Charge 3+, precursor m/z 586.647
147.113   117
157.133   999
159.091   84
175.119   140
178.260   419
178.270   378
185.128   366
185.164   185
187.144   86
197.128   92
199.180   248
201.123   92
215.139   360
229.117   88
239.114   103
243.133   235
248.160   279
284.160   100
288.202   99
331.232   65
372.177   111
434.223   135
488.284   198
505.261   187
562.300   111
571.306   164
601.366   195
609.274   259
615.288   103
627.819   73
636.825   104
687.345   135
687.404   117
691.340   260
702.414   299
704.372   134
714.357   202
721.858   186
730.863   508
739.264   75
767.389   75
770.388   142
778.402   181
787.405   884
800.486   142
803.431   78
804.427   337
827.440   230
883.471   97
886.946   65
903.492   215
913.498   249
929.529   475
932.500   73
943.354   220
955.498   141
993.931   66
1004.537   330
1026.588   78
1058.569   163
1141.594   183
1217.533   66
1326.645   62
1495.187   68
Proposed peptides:
1. ALLSTMHTVLWAGETK (confidence 0.99)
Modifications: none
Monoisotopic mass: 1756.9182 Da
Intensity explained: 47%
Cleavages seen: 13 of 15
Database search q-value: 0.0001
Precursor neutral mass: 1756.919 Da
Residues the ladder does not order: A1-L2, G13-E14
Identified fragments:
  147.113 y1+ +K
  248.160 y2+ +T
  434.223 y4+ +GE
  505.261 y5+ +A
  691.340 y6+ +W
  804.427 y7+ +L
  903.492 y8+ +V
  1004.537 y9+ +T
  1141.594 y10+ +H
  571.306 y10++
  636.825 y11++ +M
  687.345 y12++ +T
  730.863 y13++ +S
  787.405 y14++ +L
  185.128 b2+ +AL
  562.300 y10-H2O++
  627.819 y11-H2O++
  721.858 y13-H2O++
  778.402 y14-H2O++
  157.133 a2+
  201.123 internal-LS
  239.114 internal-HT
  159.091 imm W
Likely interfering peptide: EANHDGDFGITLAELR, 3+, precursor 586.62. Ions: y1+ 175.119, y2+ 288.202, y4+ 488.284, y5+ 601.366, y6+ 702.414, b7+ 739.264, b9+ 943.354

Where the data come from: Baboons were injected in the striatum with small or large alpha-synuclein proteopathic seeds purified from Parkinson's disease brains to study prion-like spreading in primates. Proteomics of the putamen (local) and entorhinal cortex (distant) was performed to assess temporal and spatial responses to seed injection. The sample: organism: Papio (baboon). The peptides come from proteins digested with trypsin. Acquisition details: instrument Orbitrap Fusion Lumos, fragmentation HCD.